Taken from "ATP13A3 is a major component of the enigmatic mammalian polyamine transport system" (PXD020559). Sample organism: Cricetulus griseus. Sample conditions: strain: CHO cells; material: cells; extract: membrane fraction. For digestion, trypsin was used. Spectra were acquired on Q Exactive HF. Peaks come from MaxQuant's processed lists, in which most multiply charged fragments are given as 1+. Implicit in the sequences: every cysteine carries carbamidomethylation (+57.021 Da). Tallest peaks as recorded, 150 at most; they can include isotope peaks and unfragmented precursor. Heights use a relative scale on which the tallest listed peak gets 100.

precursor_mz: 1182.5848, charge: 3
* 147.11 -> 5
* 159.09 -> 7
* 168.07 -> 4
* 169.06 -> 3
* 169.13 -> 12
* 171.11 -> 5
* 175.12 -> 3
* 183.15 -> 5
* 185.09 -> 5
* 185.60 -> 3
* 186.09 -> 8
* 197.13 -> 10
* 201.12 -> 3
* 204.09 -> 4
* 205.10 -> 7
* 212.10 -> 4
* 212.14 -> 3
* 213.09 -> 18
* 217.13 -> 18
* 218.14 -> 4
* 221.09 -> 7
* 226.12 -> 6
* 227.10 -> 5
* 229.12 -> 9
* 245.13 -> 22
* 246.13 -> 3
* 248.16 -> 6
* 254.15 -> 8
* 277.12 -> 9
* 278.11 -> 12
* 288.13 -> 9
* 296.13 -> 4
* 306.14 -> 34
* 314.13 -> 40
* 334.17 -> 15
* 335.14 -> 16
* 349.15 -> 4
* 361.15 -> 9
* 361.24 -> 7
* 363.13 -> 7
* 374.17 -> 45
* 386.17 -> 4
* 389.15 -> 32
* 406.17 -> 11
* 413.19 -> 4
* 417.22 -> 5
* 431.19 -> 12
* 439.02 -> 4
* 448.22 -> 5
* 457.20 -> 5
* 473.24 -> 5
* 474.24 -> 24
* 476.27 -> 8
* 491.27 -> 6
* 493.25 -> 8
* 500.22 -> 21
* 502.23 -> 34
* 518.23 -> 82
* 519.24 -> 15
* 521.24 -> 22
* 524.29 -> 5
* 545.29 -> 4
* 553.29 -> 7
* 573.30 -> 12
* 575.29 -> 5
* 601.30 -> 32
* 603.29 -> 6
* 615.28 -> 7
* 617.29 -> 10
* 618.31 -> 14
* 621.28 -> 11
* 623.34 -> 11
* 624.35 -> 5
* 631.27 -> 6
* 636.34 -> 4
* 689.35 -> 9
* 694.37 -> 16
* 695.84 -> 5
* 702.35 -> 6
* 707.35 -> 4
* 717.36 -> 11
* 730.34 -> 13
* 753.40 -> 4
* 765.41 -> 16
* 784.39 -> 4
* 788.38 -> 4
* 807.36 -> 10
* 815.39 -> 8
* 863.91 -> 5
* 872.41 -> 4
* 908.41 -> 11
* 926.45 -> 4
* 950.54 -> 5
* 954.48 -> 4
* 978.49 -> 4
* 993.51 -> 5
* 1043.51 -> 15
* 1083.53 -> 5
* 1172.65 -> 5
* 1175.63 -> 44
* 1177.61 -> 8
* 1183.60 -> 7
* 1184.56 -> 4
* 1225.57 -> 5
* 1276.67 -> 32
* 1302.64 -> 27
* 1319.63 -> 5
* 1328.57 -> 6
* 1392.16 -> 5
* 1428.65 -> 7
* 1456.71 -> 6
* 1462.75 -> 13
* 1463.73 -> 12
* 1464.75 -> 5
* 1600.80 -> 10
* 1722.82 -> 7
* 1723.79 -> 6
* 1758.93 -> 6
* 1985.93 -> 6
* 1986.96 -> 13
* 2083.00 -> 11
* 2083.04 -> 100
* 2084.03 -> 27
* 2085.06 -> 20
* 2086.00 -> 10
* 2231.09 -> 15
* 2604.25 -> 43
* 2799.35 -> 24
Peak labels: 2083.04 is y19, 374.17 is internal-PFE, 1175.63 is y11, 502.23 is b5-NH3, 1276.67 is y12, 601.30 is b6-NH3, 389.15 is b4-NH3, 2084.03 is y19+i, 2799.35 is y25, 521.24 is internal-PFEF, 694.37 is y6, 765.41 is y7, 335.14 is internal-NYG, 334.17 is internal-YGL, 730.34 is b7-NH3, 1462.75 is y13, 1463.73 is b13, 717.36 is internal-PVPFEF, 623.34 is y5, 621.28 is internal-PPMSAH, 406.17 is b4, 476.27 is y4, 186.09 is b2, 159.09 is imm. W, 361.24 is y3, 553.29 is internal-PEALAA, 248.16 is y2, 993.51 is y18²⁺, 1225.57 is b22-H2O²⁺, 147.11 is y1, 413.19 is internal-PPMS, 926.45 is b9-NH3, 349.15 is b3, 169.06 is b2-NH3
Assignment: ANYGLVEPVPFEFPPMSAHWTPEALAAFDLTK, probability 0.90
Mods: none
Formula: C168H241N37O46S
Calculated monoisotopic mass: 3544.7377 Da
Error: -1.4 ppm
Matched intensity: 40%
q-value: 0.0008
Observed mass: 3544.733 Da
Order not fixed by the main ion series: A1-N2, L5-E7, P8-F13, P15-H19, P22-L25